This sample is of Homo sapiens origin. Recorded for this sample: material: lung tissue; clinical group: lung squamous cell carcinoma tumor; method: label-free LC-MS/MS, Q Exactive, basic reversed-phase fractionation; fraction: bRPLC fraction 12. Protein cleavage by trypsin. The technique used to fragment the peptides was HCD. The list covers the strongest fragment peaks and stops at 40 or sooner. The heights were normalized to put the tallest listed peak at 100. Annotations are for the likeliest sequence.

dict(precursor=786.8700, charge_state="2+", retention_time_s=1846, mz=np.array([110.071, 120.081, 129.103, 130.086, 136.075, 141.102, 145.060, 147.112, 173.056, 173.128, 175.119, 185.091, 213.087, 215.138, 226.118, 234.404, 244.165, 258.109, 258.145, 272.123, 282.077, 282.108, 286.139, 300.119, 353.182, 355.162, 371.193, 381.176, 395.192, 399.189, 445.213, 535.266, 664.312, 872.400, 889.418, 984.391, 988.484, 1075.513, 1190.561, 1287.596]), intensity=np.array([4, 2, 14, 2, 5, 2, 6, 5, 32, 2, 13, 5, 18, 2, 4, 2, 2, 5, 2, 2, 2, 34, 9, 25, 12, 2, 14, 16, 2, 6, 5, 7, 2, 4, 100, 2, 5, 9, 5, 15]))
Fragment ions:
- 175.119: y1 +R
- 535.266: y4 +C[Carbamidomethyl]TV
- 664.312: y5 +E
- 889.418: y7 +PQ
- 445.213: y7^2+
- 988.484: y8 +V
- 1075.513: y9 +S
- 1190.561: y10 +D
- 1287.596: y11 +P
- 173.056: b1 +[Carbamyl]-E
- 286.139: b2 +L
- 872.400: y7-NH3
- 145.060: a1
- 258.145: a2
- 185.091: int PD-CO
- 213.087: int PD
- 226.118: int PQ
- 258.109: int QE
- 282.108: int PDS-H2O
- 300.119: int PDS
- 355.162: int PQE
- 399.189: int PDSV
Assignment: [Carbamyl]-ELPDSVPQEC[Carbamidomethyl]TVR
Confidence in the match: 99%
Calculated mass: 1571.7250 Da
Precursor mass error: +0.3 ppm
Bonds covered: 9 of 12
Measured neutral mass: 1571.725 Da
Residues the ladder does not order: P7-Q8, C10-V12